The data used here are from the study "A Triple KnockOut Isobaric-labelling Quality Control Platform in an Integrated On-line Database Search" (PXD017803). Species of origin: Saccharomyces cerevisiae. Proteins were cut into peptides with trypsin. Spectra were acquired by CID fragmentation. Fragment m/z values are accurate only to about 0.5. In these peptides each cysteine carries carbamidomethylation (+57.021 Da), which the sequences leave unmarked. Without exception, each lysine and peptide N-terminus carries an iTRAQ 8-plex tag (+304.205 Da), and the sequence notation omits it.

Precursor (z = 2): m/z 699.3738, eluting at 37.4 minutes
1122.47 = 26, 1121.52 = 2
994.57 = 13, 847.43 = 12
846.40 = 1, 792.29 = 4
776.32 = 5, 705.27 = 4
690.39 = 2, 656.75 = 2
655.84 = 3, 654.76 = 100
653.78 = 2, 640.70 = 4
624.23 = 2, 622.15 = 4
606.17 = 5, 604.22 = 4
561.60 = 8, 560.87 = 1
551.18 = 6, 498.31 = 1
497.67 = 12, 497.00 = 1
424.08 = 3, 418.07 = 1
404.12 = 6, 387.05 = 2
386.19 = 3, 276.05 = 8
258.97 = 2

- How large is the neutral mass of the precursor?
  1396.733 Da, obtained as 2 × (m/z − 1.00728).

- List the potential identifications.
  DSVVAAFQWA
Estimated probability: 99%
Other possibilities: -

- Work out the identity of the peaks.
  276.05 (y2), 386.19 (y3-H2O), 404.12 (y3), 551.18 (y4), 604.22 (y5-H2O), 606.17 (b3), 622.15 (y5), 690.39 (p-H2O(2+)), 705.27 (b4), 776.32 (b5), 792.29 (y7), 847.43 (b6), 994.57 (b7), 1122.47 (b8)

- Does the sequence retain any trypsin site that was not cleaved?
  Missed sites: 0.

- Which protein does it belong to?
  Elongation factor 2 (EFT1, P32324), residues 661 to 670.